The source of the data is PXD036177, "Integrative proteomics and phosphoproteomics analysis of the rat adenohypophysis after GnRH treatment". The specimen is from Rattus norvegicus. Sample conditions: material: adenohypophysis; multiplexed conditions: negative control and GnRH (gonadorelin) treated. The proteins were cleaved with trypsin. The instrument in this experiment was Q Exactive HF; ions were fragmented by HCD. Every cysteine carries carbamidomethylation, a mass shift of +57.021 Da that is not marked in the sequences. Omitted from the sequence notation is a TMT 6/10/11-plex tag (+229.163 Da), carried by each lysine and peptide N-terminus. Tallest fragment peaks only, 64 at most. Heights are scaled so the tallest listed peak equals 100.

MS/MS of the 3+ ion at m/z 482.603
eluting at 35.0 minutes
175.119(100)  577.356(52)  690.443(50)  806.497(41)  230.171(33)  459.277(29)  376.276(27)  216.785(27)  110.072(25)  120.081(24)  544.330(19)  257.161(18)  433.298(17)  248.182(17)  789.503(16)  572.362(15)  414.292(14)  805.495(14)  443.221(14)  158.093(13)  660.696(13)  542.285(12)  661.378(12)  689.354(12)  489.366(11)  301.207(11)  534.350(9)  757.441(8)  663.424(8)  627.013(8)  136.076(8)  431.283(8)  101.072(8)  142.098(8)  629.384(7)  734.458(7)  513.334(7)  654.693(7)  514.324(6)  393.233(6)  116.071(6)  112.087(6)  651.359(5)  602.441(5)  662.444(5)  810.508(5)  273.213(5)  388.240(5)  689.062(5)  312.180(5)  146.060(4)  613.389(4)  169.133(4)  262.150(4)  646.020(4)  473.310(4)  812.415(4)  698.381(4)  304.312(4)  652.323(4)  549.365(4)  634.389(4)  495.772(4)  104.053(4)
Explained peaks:
101.07 → imm(Q)
104.05 → imm(M)
110.07 → imm(H)
112.09 → imm(R-NH3)
120.08 → imm(F)
158.09 → y1-NH3
175.12 → y1
230.17 → tag ion
312.18 → y2
388.24 → b2
431.28 → a3
443.22 → y3
459.28 → b3
542.29 → y4
572.36 → b4
629.38 → b5
689.35 → y5
757.44 → b6
Peptide matches:
#1 SAALGQFVMHR - confident, 99%
Modified residues: only the fixed ones; Molecular formula: C61[13C]4H105N18[15N]O16S; Calculated monoisotopic mass: 1444.7812 Da; Intensity explained: 39%; Precursor neutral mass: 1444.787 Da